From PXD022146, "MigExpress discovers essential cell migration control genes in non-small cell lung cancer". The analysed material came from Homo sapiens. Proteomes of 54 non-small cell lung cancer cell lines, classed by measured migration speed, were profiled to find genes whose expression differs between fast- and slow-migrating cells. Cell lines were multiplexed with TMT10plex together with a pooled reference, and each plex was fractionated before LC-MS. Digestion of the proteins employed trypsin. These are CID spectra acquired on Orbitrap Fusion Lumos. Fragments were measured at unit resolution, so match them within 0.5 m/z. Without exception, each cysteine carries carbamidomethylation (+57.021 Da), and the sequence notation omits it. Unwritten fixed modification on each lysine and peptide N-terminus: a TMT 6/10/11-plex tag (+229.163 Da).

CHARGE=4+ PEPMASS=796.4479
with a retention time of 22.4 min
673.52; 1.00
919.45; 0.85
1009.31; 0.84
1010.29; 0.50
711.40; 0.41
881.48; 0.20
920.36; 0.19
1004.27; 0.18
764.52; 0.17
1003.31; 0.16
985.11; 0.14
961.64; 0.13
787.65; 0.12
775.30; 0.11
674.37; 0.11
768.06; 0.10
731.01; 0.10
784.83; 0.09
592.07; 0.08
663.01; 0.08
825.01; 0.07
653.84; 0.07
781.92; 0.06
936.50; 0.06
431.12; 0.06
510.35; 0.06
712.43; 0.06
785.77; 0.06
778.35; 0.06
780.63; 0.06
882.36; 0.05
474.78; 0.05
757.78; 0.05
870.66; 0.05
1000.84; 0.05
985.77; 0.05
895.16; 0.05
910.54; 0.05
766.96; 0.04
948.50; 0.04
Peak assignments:
m/z 948.50: y4
m/z 474.78: y4++
m/z 510.35: y5++
m/z 592.07: y6++
m/z 673.52: y7++
m/z 731.01: y8++
m/z 825.01: y10++
m/z 881.48: y11++
m/z 764.52: y14+++
m/z 961.64: y19+++
m/z 653.84: b8++
m/z 711.40: b9++
m/z 768.06: b10++
m/z 919.45: b13++
First choice: AQAYQTGKDISTN(+0.98)YYASQKK
Probability correct: 98%
Mods: deamidation on N13; Calculated monoisotopic mass: 3181.7431 Da; Precursor error: +6.1 ppm; Explained intensity: 50%; Cleavages seen: 10 of 19; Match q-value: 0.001; From protein: Endoplasmin (HSP90B1, P14625); Protein positions: 664-683; Species: Homo sapiens; Precursor neutral mass: 3181.762 Da; Residues whose order the peaks leave open: Q2-T6, G7-K8, S11-T12, S17-K20